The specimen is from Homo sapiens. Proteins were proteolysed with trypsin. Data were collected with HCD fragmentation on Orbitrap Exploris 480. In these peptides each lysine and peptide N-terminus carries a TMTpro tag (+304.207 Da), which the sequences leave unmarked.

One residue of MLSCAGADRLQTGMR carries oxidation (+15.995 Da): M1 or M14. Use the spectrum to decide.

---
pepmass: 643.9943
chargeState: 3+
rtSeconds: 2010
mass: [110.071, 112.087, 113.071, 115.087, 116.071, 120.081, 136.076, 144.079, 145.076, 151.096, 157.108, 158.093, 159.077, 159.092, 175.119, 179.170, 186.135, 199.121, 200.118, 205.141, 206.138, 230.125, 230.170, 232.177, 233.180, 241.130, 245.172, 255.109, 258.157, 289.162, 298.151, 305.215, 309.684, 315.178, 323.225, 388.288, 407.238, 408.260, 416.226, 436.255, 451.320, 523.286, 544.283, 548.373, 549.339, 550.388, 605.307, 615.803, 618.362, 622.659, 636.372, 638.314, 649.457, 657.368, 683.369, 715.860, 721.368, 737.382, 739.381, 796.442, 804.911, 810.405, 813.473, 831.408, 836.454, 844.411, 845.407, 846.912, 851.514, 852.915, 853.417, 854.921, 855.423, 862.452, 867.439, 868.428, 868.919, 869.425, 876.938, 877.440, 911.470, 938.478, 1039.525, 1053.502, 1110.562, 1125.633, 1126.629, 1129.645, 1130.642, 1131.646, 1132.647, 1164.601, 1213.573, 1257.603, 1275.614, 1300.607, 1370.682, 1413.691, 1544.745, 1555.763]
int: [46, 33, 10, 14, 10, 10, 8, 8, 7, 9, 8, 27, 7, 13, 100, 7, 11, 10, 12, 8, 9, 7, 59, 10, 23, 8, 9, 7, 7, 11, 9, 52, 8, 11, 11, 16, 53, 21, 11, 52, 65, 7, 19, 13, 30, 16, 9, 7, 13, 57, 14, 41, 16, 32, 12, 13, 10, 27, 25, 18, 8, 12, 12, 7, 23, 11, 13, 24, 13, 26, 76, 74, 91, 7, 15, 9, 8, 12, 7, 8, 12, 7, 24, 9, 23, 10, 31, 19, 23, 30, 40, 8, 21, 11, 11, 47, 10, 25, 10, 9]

Assigned site M14: MLSCAGADRLQTGM[Oxidation]R. M14 accounts for b1 at 436.255, b2 at 549.339 and b4 at 739.381, which M1 cannot do.

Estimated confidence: 0.99
Ions assigned: 112.087 [imm R-NH3], 157.108 [y1-H2O], 158.093 [y1-NH3], 175.119 [y1], 258.157 [y2-CH4SO], 305.215 [tag ion], 315.178 [y3-CH4SO], 408.260 [a1], 416.226 [y4-CH4SO], 436.255 [b1], 544.283 [y5-CH4SO], 549.339 [b2], 605.307 [b9++], 618.362 [b3-H2O], 622.659 [precursor-CH4SO+++], 636.372 [b3], 638.314 [precursor-NH3+++], 657.368 [y6-CH4SO], 721.368 [y6], 739.381 [b4], 804.911 [b13++], 813.473 [y7-CH4SO], 867.439 [b6], 869.425 [b14-H2O++], 938.478 [b7], 1053.502 [b8]